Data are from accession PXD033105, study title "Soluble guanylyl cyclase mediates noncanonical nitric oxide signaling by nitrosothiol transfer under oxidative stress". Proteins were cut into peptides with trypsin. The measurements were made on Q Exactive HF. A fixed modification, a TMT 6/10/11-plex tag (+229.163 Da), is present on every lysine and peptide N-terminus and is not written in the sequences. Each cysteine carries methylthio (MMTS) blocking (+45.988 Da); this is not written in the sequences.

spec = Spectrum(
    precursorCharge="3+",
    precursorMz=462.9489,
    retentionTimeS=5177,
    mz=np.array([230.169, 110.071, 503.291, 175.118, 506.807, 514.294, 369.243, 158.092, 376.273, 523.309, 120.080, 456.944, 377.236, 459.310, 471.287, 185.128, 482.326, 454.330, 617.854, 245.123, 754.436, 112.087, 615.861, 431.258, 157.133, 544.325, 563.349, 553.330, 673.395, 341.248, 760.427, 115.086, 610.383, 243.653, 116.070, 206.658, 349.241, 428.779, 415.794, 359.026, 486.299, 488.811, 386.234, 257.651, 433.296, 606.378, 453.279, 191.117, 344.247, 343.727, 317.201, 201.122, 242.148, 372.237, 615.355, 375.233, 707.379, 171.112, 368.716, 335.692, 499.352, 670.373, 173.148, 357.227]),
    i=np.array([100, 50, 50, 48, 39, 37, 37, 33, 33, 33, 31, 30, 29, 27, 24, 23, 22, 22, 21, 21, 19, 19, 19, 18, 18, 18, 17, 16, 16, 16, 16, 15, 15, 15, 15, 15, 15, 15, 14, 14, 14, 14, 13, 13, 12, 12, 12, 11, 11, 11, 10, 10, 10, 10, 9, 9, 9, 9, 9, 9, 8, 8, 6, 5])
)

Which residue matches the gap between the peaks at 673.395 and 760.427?
Delta = 87.032; match: serine (S) (residue mass 87.032).

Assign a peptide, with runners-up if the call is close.
RIQSGLGALSR - 99%

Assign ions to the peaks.
175.118 y1; 375.233 y3; 503.291 y5; 673.395 y7; 760.427 y8; 499.352 b2; 386.234 b5(2+); 471.287 b7(2+); 506.807 b8(2+); 563.349 b9(2+); 158.092 y1-NH3; 245.123 y2-NH3; 482.326 b2-NH3; 610.383 b3-NH3; 754.436 b5-NH3; 456.944 prec-H2O(3+); 242.148 internal-LGA; 112.087 immonium R-NH3; 230.169 tag ion

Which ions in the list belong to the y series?
y1, y3, y5, y7 and y8.

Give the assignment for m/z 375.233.
The identity of the m/z 375.233 peak is y3: the last 3 residues (LSR), charge 1+.